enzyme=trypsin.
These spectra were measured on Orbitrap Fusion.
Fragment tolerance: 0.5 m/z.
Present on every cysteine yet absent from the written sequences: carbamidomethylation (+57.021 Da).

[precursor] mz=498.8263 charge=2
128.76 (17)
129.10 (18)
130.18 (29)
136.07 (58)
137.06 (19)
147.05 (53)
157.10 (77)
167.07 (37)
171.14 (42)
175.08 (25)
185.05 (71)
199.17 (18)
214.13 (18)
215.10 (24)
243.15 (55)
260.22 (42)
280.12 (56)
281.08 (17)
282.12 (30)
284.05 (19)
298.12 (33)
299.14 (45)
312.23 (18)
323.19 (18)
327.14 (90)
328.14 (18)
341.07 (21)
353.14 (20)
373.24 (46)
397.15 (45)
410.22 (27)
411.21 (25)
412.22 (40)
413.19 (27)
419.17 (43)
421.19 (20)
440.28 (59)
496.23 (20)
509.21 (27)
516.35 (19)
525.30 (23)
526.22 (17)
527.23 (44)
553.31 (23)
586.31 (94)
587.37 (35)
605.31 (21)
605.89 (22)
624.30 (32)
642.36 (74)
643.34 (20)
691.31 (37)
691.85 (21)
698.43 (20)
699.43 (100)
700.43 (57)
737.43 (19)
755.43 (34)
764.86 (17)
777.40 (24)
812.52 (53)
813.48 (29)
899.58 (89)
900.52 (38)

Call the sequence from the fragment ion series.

The precursor, m/z 498.8263 with charge state 2+, has neutral mass 995.638 Da.

The y-ion series, read from the C-terminus, with a start of 19.018 (water plus a proton):
y1 147.05: +128.03 = K/Q
y2 260.22: +113.17 = L/I
y3 373.24: +113.02 = L/I
y(n) 586.31: +213.07 = a mass that would fit G + R, or N + V
y(n) 699.43: +113.12 = L/I
y(n) 812.52: +113.09 = L/I
y(n) 899.58: +87.06 = S
What is left from the last y ion to MH+: 97.07 = P

b-ion series, N-terminus onward, starting at 1.007 (a proton):
b2 185.05: +184.04 = a mass that would fit A + L/I, or P + S
b3 298.12: +113.07 = L/I
b4 411.21: +113.09 = L/I
b(n) 525.30: +114.09 = a gap consistent with N, or G + G
b(n) 624.30: +99.00 = V
b(n) 737.43: +113.13 = L/I
(MH+ - H2O) less the final b ion: 241.20 = a mass that would fit K/Q + L/I

Putting the steps together: PSLL[114.09]VLL(K/Q). This is not a full sequence. L stands for leucine or isoleucine, which have the same mass.

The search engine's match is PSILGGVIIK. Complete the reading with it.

Gap 114.09 -> GG (114.043)
Calculated mass 995.638 Da; observed 995.638 Da.

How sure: 99%
Fragment ions: 147.05 = y1 | 260.22 = y2 | 373.24 = y3 | 586.31 = y6 | 699.43 = y7 | 812.52 = y8 | 899.58 = y9 | 185.05 = b2 | 298.12 = b3 | 411.21 = b4 | 525.30 = b6 | 624.30 = b7 | 737.43 = b8 | 129.10 = y1-H2O | 167.07 = b2-H2O | 280.12 = b3-H2O | 157.10 = a2 | 587.37 = y6 iso1 | 700.43 = y7 iso1 | 813.48 = y8 iso1 | 900.52 = y9 iso1